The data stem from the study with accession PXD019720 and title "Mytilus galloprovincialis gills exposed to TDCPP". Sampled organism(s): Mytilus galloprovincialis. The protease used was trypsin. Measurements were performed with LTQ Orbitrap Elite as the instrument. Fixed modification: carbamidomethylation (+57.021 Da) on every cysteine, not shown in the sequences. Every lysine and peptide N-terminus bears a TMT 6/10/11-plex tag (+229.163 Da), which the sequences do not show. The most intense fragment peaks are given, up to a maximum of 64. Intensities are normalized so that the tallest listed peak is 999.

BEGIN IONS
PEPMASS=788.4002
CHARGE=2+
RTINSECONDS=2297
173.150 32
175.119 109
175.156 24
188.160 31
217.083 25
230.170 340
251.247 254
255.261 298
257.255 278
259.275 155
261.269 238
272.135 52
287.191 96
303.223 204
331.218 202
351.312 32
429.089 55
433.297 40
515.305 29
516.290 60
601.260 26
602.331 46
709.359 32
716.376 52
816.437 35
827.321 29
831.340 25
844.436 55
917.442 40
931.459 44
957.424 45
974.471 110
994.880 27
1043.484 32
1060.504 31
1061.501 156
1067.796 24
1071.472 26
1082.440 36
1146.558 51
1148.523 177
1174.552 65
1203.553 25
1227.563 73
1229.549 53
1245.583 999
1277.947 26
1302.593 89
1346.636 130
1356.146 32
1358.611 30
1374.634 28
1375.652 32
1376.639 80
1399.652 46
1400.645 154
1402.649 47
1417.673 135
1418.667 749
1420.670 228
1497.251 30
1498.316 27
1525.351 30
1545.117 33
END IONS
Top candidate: TPSSGGQSENINR
Reliability: near certain
Other possibilities: n/a
PTMs: only the fixed ones
Chemical formula: C60[13C]4H107N20[15N]O25
Calculated mass: 1574.7852 Da
Mass error: +0.4 ppm
Species: Mytilus galloprovincialis
Peak labels:
175.119,y(1) +R
516.290,y(4) +NIN
917.442,y(8)
974.471,y(9) +G
1061.501,y(10) +S
1148.523,y(11) +S
1245.583,y(12) +P
331.218,b(1) +T
515.305,b(3) +PS
602.331,b(4) +S
716.376,b(6) +GG
844.436,b(7) +Q
931.459,b(8) +S
1060.504,b(9) +E
1174.552,b(10) +N
272.135,y(2)-NH3
957.424,y(9)-NH3
1227.563,y(12)-H2O
1043.484,b(9)-NH3
303.223,a(1)
816.437,a(7)
1146.558,a(10)
230.170,tag ion